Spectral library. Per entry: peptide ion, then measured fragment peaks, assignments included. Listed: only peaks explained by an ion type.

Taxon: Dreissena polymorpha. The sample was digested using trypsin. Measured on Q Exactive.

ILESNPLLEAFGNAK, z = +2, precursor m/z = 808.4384
120.081	159	imm(F)
129.102	79	y1-18
147.114	62	y1
183.150	109	PL-28 internal
199.180	800	a2
202.082	81	SN internal
211.144	118	PL internal
215.139	70	LE-28 internal
218.150	68	y2
227.175	566	b2
243.134	141	LE internal
313.114	139	ESN-18 internal
315.165	37	y3-17
324.227	65	PLL internal
330.164	61	LES internal
331.125	69	ESN internal
332.192	77	y3
356.219	111	b3
389.214	215	y4
453.270	92	PLLE internal
524.309	79	PLLEA internal
530.296	76	y10^2
536.283	283	y5
607.319	357	y6
718.352	83	y7-18
736.362	315	y7
849.446	344	y8
962.526	113	y9
1042.553	81	y10-17
1059.583	999	y10
1173.624	112	y11
1260.660	214	y12
1389.698	112	y13
Certainty: 0.99

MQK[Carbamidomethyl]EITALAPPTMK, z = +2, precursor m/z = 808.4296
129.102	141	y1-18
141.102	94	AP-28 internal
147.113	84	y1
169.097	122	AP internal
243.079	46	b2-17
260.106	88	b2
278.152	84	y2
296.160	86	PPT internal
297.155	45	K[Carbamidomethyl]E-18 internal
315.165	36	K[Carbamidomethyl]E internal
427.201	60	PPTM internal
428.196	38	b3-17
428.251	35	K[Carbamidomethyl]EI internal
476.254	107	y4
555.295	94	y5-18
557.240	47	b4-17
573.306	999	y5
644.345	152	y6
678.877	54	y12^2
687.348	57	b5
757.427	40	y7
828.455	59	y8
859.429	57	b7
929.511	141	y9
972.519	42	b8
1042.595	127	y10
1171.643	92	y11
1356.756	37	y12
Certainty: 0.90